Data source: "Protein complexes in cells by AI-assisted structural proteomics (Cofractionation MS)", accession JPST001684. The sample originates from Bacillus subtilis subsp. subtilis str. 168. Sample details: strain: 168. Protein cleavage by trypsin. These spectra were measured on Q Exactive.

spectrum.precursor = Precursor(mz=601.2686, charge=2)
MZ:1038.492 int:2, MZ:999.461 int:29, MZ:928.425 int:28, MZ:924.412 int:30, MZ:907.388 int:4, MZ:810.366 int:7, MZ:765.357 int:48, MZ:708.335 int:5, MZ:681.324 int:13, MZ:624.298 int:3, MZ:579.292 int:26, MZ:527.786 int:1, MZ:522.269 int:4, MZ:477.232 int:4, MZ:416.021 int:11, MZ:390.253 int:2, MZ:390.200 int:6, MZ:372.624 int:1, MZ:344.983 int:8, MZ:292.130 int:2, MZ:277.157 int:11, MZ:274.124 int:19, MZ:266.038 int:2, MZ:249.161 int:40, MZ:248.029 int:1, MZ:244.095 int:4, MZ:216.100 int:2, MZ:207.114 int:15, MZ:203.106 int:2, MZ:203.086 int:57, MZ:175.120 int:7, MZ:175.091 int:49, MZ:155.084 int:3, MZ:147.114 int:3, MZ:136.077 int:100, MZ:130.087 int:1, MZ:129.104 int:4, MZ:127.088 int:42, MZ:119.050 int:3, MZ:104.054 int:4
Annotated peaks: y1 +R at 175.120, y4 +PSY at 522.269, y5 +G at 579.292, y6 +E at 708.335, y7 +G at 765.357, y8 +Y at 928.425, y9 +A at 999.461, b2 +AM at 203.086, b3 +A at 274.124, a2 at 175.091, internal GP-CO at 127.088, internal GP at 155.084, internal GEG at 244.095, internal AYG at 292.130, M immonium at 104.054, Y immonium at 136.077
Leading candidate: AMAYGEGPSYR (very high)
Modifications: none
Intensity explained: 71%
Observed mass: 1200.523 Da
Residues the ladder does not order: A1-M2, P8-Y10